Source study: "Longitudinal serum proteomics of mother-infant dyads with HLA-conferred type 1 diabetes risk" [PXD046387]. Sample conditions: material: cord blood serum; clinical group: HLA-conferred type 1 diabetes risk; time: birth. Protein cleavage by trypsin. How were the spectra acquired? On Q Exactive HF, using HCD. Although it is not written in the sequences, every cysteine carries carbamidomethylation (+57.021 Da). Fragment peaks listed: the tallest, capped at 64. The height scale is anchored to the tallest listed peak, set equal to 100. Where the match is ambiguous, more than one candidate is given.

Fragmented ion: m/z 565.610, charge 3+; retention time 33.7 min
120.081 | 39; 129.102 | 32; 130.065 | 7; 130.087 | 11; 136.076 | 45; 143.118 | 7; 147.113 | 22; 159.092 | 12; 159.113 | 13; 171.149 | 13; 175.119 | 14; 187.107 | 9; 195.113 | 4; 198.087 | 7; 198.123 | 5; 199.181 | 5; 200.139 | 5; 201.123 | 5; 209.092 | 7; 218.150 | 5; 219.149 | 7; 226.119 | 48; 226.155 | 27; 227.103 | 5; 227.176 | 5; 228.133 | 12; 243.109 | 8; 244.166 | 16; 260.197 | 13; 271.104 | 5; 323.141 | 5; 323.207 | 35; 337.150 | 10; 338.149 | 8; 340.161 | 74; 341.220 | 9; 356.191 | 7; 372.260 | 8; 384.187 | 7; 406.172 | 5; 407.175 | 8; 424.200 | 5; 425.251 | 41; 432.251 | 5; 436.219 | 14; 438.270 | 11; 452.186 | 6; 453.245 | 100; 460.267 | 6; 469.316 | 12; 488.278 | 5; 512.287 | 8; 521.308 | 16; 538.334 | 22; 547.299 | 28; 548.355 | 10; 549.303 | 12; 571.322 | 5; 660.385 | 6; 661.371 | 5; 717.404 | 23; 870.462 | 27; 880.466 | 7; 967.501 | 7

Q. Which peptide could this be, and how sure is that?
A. ASGYTFTSYGISWVR - firm

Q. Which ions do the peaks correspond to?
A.
120.081 imm. F
136.076 imm. Y
159.092 imm. W
175.119 y1
198.087 b3-H2O
460.267 y3
547.299 y4
660.385 y5
717.404 y6
880.466 y7
967.501 y8

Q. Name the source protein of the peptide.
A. Immunoglobulin heavy variable 1-18 (IGHV1-18, A0A0C4DH31), residues 43 to 57.

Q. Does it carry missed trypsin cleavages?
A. None.

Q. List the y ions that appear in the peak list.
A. y1, y3, y4, y5, y6, y7 and y8.

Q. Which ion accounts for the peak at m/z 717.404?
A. m/z 717.404, ion y6, the last 6 residues (GISWVR), charge 1+.